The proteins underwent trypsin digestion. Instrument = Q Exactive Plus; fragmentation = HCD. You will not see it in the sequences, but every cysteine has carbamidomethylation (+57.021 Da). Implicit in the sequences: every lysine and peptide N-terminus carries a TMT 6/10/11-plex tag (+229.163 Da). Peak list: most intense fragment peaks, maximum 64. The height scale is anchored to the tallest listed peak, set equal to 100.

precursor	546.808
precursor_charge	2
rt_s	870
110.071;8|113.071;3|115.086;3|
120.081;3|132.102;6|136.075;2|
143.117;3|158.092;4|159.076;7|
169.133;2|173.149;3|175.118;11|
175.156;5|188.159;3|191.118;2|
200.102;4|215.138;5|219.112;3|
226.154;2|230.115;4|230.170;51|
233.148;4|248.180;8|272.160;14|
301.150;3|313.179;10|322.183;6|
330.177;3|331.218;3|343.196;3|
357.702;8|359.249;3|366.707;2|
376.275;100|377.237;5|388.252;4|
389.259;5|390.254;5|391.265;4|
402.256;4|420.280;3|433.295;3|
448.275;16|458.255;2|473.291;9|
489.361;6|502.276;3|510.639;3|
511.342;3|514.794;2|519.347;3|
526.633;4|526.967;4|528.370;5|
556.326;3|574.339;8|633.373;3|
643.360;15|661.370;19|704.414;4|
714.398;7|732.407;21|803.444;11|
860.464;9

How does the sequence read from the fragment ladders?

Precursor (2+) at m/z 546.808: neutral mass 1091.601 Da.

Reading from the N-terminal end, the b series starts at a proton (1.007):
b1 331.218: +330.211 = T with the terminal +229.16
b2 402.256: +71.038 = A
b3 473.291: +71.035 = A
b4 574.339: +101.048 = T
b5 661.370: +87.031 = S
b6 732.407: +71.037 = A
b7 803.444: +71.037 = A
b8 860.464: +57.020 = G
Subtract the last b ion from the whole peptide (MH+, less water): 214.13 = a gap consistent with L/I + T

From these steps alone: TAATSAAG[214.13].

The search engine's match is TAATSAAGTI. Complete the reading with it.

214.13 = TI (calculated 214.132)
Peptide mass: 1091.603 Da (calculated).

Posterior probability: 99%
Labelled peaks: y1 132.102, int AAG 200.102, y2-H2O 215.138, int SAA 230.115, cleaved tag 230.170, y2 233.148, y3-H2O 272.160, int AAGT 301.150, b1 331.218, y4-H2O 343.196, b2 402.256, b3 473.291, b4-H2O 556.326, b4 574.339, a5 633.373, b5-H2O 643.360, b5 661.370, a6 704.414, b6-H2O 714.398, b6 732.407, b7 803.444, b8 860.464